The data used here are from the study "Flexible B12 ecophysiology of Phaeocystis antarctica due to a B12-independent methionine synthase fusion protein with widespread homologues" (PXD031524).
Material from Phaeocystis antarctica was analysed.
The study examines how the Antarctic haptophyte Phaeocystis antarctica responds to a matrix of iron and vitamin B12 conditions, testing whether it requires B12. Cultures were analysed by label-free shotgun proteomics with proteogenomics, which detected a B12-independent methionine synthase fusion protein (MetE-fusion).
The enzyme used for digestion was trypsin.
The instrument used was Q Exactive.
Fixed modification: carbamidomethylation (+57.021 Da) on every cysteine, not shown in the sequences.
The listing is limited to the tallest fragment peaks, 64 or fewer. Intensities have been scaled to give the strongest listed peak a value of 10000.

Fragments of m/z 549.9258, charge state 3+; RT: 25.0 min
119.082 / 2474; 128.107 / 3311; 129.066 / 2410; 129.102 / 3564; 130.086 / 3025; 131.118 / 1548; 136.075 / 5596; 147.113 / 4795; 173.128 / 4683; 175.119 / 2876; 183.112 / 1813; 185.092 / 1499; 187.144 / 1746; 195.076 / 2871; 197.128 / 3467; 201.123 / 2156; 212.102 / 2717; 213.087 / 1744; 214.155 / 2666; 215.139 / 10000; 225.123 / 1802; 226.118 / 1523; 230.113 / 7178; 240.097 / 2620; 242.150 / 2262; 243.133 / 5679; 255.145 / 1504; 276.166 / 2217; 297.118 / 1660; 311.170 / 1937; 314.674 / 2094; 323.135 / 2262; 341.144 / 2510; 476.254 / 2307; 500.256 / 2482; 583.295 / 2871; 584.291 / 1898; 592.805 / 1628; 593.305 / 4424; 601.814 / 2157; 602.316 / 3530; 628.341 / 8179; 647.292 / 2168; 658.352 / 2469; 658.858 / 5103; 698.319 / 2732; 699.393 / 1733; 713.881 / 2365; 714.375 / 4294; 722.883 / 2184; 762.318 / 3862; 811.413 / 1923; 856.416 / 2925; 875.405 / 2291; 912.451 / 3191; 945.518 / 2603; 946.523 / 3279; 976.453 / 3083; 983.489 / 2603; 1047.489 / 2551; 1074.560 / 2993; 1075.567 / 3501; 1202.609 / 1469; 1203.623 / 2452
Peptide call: LEETQATLDM[Oxidation]SHTR
How sure: secure, 99%
Modified residues: oxidation on M10; Theoretical neutral mass: 1646.7570 Da; Explained intensity: 26%; Bond coverage: 9 of 13; Protein match: Suppressor of forked domain-containing protein (PANT1444_LOCUS16059, A0A7S0F1Q0); Protein positions: 332-345; Species: Phaeocystis antarctica; Observed mass: 1646.756 Da
Marked peaks: y1+ (175.119), a2+ (215.139), b2-H2O+ (225.123), b2+ (243.133), y2+ (276.166), y4+ (500.256), y5-CH4SO+ (583.295), y5+ (647.292), y6-CH4SO+ (698.319), y6+ (762.318), y7+ (875.405), y8-CH4SO+ (912.451), y8+ (976.453), y9-CH4SO+ (983.489), y9+ (1047.489)